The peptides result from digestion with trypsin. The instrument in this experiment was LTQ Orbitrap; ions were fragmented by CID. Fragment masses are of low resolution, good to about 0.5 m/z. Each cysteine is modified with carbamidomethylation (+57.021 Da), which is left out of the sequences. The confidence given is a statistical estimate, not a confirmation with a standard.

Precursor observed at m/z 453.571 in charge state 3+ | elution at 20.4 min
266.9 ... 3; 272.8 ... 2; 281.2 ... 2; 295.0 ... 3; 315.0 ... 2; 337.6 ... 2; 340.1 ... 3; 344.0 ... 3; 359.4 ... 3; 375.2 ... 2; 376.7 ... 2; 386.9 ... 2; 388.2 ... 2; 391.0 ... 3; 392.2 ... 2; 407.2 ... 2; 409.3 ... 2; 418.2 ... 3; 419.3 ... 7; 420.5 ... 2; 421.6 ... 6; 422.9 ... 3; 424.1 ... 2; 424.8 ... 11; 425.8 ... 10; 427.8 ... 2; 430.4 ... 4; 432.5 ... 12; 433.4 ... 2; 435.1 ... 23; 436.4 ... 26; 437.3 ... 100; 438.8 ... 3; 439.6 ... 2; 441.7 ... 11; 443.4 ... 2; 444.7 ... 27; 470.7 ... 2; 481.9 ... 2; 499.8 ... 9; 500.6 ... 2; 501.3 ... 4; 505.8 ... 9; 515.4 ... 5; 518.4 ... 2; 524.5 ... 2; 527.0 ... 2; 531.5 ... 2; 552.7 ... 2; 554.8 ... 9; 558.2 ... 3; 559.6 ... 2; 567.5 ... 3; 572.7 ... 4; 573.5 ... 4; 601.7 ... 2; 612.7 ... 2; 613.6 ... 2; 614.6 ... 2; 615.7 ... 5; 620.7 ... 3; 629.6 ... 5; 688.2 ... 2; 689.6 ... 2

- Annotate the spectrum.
  375.2 -> y3 +INE

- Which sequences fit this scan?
  TLDNERAIAINE (confidence 98%)

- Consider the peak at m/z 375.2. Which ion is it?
  The ion observed at m/z 375.2 is y3. It represents the last 3 residues (INE), charge 1+.

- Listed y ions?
  y3.

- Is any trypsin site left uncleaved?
  The number of missed sites is 1: after R6.